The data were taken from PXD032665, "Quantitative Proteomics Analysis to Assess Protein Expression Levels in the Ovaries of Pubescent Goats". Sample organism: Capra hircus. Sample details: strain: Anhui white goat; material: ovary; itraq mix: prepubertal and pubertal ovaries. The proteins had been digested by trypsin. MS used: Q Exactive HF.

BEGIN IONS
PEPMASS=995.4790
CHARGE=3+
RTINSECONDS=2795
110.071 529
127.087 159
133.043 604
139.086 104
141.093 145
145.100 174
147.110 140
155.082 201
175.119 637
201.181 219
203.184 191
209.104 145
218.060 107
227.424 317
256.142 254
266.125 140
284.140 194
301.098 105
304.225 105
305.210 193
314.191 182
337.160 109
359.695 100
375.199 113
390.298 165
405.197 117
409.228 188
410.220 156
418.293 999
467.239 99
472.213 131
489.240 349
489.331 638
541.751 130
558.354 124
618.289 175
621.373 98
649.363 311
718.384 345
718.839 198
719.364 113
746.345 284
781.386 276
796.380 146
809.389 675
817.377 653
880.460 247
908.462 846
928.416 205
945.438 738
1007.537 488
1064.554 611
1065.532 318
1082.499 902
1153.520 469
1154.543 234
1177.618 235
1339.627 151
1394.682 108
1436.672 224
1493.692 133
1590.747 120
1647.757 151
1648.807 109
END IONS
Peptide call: [+304.2054]-LAC[+57.0215]C[+57.0215]VVGLC[+57.0215]GPGPWAHQAQENAER
Probability: 99%
Runners-up: n/a
Modifications: an iTRAQ 8-plex tag on the N-terminus, carbamidomethylation on C3, carbamidomethylation on C4 and carbamidomethylation on C9 | Formula: C119[13C]7H198N39[15N]O38S3 | Mass error: -0.2 ppm | Matched intensity: 75% | Measured neutral mass: 2983.415 Da | Stretches of unproven order: A22-E23
Ions assigned: 175.12 is y1, 375.20 is y3, 489.24 is y4, 618.29 is y5, 746.35 is y6, 817.38 is y7, 945.44 is y8, 1082.50 is y9, 541.75 is y9^2+, 1153.52 is y10, 1339.63 is y11, 1436.67 is y12, 718.84 is y12^2+, 1493.69 is y13, 1590.75 is y14, 1647.76 is y15, 418.29 is b1, 489.33 is b2, 649.36 is b3, 809.39 is b4, 908.46 is b5, 1007.54 is b6, 1064.55 is b7, 1177.62 is b8, 1394.68 is b10, 472.21 is y4-NH3, 928.42 is y8-NH3, 390.30 is a1, 621.37 is a3, 127.09 is GP-CO internal, 155.08 is GP internal, 209.10 is AH internal, 218.06 is C[+57.0215]G internal, 256.14 is PW-CO internal, 266.13 is HQ internal, 284.14 is PW internal, 337.16 is AHQ internal, 110.07 is imm H, 133.04 is imm C(cam)